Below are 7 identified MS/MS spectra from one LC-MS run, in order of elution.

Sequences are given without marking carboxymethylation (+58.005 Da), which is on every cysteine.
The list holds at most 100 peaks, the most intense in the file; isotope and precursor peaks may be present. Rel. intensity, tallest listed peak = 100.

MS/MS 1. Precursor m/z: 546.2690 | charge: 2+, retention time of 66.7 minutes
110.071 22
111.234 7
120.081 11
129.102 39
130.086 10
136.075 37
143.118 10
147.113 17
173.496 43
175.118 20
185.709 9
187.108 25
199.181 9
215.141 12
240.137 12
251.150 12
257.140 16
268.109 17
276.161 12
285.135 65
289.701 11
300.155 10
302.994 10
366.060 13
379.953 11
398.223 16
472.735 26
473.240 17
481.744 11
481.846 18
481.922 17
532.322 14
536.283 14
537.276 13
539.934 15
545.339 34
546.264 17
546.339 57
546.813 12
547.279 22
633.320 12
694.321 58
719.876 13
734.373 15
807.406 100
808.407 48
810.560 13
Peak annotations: 807.406 y7 | 285.135 b2 | 694.321 y6 | 808.407 y7 M+1 | 472.735 y8++ | 187.108 internal-SV | 110.071 imm. H | 175.118 y1 | 473.240 y8++ M+1 | 398.223 b3 | 257.140 a2 | 251.150 internal-HL | 276.161 y2 | 120.081 imm. F
Call: FHLCSVATR
Probability correct: 0.99
Mods: only the fixed ones | Mass error: +0.4 ppm | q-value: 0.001

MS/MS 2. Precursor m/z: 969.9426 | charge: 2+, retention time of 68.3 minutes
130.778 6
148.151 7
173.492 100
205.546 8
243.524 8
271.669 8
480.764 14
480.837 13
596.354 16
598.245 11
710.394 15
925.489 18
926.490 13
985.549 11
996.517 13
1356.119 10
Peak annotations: 925.489 y11 | 596.354 y6 | 710.394 y8 | 996.517 y12 | 926.490 y11 M+1 | 598.245 b6
Call: [Gln->pyro-Glu]-QAASQESEEAGGTGGPPAGVR
Probability correct: 0.90
Mods: cyclisation to pyroglutamate on the N-terminus | Mass error: -0.4 ppm | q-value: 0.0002

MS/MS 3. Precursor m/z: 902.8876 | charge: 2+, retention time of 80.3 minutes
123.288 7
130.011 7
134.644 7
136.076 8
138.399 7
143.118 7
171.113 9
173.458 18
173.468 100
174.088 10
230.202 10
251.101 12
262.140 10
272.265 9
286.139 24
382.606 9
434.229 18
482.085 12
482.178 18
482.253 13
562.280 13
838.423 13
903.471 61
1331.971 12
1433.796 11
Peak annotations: 286.139 b3 | 434.229 y4 | 562.280 y5 | 838.423 y7 | 262.140 y2 | 171.113 b2 | 136.076 imm. Y | 143.118 a2
Call: VADYCENNYIQATDK
Probability correct: 0.90
Mods: only the fixed ones | Mass error: -0.8 ppm | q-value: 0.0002

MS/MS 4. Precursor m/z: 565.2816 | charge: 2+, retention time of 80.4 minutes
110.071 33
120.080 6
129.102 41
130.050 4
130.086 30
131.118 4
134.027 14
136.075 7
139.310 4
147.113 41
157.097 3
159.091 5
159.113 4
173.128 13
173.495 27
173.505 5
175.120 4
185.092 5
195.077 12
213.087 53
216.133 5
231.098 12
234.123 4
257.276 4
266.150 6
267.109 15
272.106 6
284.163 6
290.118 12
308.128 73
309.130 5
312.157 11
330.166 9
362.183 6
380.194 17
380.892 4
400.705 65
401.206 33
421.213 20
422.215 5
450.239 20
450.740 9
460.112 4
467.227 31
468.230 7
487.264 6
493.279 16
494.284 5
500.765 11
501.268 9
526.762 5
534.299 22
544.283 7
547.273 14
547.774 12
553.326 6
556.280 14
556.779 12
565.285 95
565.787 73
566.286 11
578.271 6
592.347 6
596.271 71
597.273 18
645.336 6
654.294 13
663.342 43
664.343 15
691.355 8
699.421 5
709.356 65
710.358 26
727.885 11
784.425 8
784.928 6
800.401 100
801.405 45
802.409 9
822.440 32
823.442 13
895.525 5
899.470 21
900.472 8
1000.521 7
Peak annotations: 800.401 y6 | 565.285 precursor++ | 308.128 y2 | 565.787 precursor++ M+1 | 596.271 b5 | 709.356 b6 | 400.705 y6++ | 213.087 b2-H2O | 801.405 y6 M+1 | 663.342 y5 | 129.102 y1-H2O | 147.113 y1 | 110.071 imm. H | 401.206 y6++ M+1 | 822.440 b7 | 467.227 b4 | 130.086 y1-NH3 | 710.358 b6 M+1 | 534.299 y4 | 899.470 y7 | 450.239 y7++ | 421.213 y3 | 597.273 b5 M+1 | 380.194 internal-HEI | 493.279 internal-HEIL | 664.343 y5 M+1 | 267.109 internal-HE | 556.280 precursor-H2O++ | 823.442 b7 M+1 | 290.118 y2-H2O | 231.098 b2 | 556.779 precursor-H2O++ M+1 | 500.765 y8++ | 312.157 b3-H2O | 566.286 precursor++ M+2 | 802.409 y6 M+2 | 330.166 b3 | 501.268 y8++ M+1 | 450.740 y7++ M+1 | 900.472 y7 M+1 | 1000.521 y8 | 468.230 b4 M+1 | 645.336 y5-H2O | 362.183 internal-HEI-H2O | 309.130 y2 M+1 | 422.215 y3 M+1 | 494.284 internal-HEIL M+1 | 130.050 b1
Call: [Acetyl]-STVHEILCK
Probability correct: 0.99
Mods: acetylation on the N-terminus | Mass error: +0.1 ppm | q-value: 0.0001

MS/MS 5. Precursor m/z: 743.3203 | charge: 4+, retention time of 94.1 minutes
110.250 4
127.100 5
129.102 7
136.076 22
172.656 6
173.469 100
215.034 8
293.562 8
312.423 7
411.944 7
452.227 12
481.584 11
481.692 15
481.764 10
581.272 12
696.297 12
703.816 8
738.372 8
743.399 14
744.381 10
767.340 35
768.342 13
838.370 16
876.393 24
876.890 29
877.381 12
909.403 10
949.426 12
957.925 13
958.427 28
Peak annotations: 767.340 y6 | 876.890 b14++ M+1 | 958.427 b15++ M+1 | 876.393 b14++ | 136.076 imm. Y | 838.370 y7 | 768.342 y6 M+1 | 957.925 b15++ | 696.297 y5 | 581.272 y4 | 452.227 y3 | 909.403 y8 | 703.816 b11++
Call: LDKELDDYREESEEYM[Oxidation]AAADEYNR
Probability correct: 0.90
Mods: oxidation on M16 | Mass error: +0.4 ppm | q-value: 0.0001

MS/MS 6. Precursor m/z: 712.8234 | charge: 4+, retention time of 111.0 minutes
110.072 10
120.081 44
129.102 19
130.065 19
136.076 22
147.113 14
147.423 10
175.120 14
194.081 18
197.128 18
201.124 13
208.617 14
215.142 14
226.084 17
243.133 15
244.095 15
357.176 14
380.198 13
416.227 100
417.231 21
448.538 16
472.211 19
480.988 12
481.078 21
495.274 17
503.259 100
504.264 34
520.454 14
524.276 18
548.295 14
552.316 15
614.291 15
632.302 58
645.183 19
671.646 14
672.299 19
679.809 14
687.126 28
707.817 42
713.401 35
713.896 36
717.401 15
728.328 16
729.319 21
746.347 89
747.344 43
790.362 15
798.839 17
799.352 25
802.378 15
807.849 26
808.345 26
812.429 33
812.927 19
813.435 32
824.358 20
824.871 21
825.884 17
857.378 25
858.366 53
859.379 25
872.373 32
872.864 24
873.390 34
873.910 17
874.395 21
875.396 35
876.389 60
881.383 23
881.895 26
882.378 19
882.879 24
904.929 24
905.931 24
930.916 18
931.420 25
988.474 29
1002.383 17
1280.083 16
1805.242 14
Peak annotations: 503.259 y5 | 416.227 y4 | 746.347 y7 | 632.302 y6 | 858.366 y8-NH3 | 120.081 imm. F | 747.344 y7 M+1 | 875.396 y8 | 504.264 y5 M+1 | 872.373 b14-H2O++ | 988.474 y9 | 808.345 b13++ M+1 | 807.849 b13++ | 931.420 b15++ M+1 | 857.378 y8-H2O | 872.864 b14-NH3++ | 881.383 b14++ | 729.319 y7-NH3 | 417.231 y4 M+1 | 930.916 b15++ | 226.084 internal-EN-H2O | 798.839 b13-H2O++ | 728.328 y7-H2O | 243.133 internal-IE | 614.291 y6-H2O | 244.095 internal-EN | 208.617 y4++ | 175.120 y1 | 215.142 internal-IE-CO | 357.176 internal-IEN | 110.072 imm. H
Call: DPHAEEFEDKEWTFVIENESPSGR
Probability correct: 0.90
Mods: none | Mass error: +0.7 ppm | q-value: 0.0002

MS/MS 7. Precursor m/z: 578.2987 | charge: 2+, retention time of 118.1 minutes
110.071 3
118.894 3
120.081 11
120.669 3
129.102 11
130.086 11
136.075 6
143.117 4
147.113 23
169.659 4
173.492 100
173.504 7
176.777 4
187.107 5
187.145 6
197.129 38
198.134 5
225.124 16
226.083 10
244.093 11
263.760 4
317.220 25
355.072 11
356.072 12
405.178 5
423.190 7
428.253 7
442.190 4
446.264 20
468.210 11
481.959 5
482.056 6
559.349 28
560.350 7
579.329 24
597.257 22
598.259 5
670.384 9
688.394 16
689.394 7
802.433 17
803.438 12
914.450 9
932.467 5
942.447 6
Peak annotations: 197.129 a2 | 559.349 y5 | 317.220 y3 | 147.113 y1 | 597.257 b5 | 446.264 y4 | 802.433 y7 | 225.124 b2 | 688.394 y6 | 803.438 y7 M+1 | 129.102 y1-H2O | 244.093 internal-EN | 468.210 b4 | 130.086 y1-NH3 | 226.083 internal-EN-H2O | 914.450 y8-NH3 | 670.384 y6-H2O | 689.394 y6 M+1 | 428.253 y4-H2O | 560.350 y5 M+1 | 598.259 b5 M+1 | 198.134 a2 M+1
Call: [Gln->pyro-Glu]-QLENELEGLK
Probability correct: 0.99
Mods: cyclisation to pyroglutamate on the N-terminus | Mass error: +0.8 ppm | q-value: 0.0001

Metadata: Derived from Homo sapiens. Sample details: material: immortalized podocytes, streptavidin pulldown; treatment: BioID bait Rac1; genotype: nucleotide-free mutant. The peptides result from digestion with trypsin. The mass spectrometer was Orbitrap Fusion.